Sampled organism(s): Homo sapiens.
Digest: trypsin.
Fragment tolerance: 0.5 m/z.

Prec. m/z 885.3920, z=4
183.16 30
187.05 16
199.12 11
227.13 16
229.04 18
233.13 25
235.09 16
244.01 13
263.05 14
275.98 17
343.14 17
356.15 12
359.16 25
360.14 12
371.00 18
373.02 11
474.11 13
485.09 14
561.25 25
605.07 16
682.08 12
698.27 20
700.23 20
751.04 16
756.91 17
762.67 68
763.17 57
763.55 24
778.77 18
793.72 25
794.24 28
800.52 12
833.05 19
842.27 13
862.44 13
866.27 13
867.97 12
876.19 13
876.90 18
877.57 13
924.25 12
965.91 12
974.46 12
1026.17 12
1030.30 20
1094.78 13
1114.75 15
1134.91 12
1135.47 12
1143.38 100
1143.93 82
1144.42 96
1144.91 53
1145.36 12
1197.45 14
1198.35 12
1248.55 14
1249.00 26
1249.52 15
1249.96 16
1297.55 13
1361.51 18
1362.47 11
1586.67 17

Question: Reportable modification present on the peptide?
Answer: Yes, the peptide bears carbamidomethylation on C8.

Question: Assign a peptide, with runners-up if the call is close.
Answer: MMNNNYDC[+57.0215]PLPEEETNPKGSGWLYHSDAIR 0.99

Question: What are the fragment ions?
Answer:
359.16 → y3
474.11 → y4
561.25 → y5
698.27 → y6
974.46 → y8
1361.51 → y12
1586.67 → y14
965.91 → y17++
1030.30 → y18++
1094.78 → y19++
1143.38 → y20++
762.67 → y20+++
800.52 → y21+++
1249.00 → y22++
833.05 → y22+++
263.05 → b2
605.07 → b5
866.27 → b7-NH3
1026.17 → b8-NH3
235.09 → a2
1362.47 → y12 isotope

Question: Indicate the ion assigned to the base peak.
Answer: Assignment for m/z 1143.38: y20++, i.e. the last 20 residues (PEEETNPKGSGWLYHSDAIR), charge 2+.

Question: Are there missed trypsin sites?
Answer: 1, namely after K18.

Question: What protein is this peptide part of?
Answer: Plakophilin-1 (PKP1, Q13835), residues 521 to 550.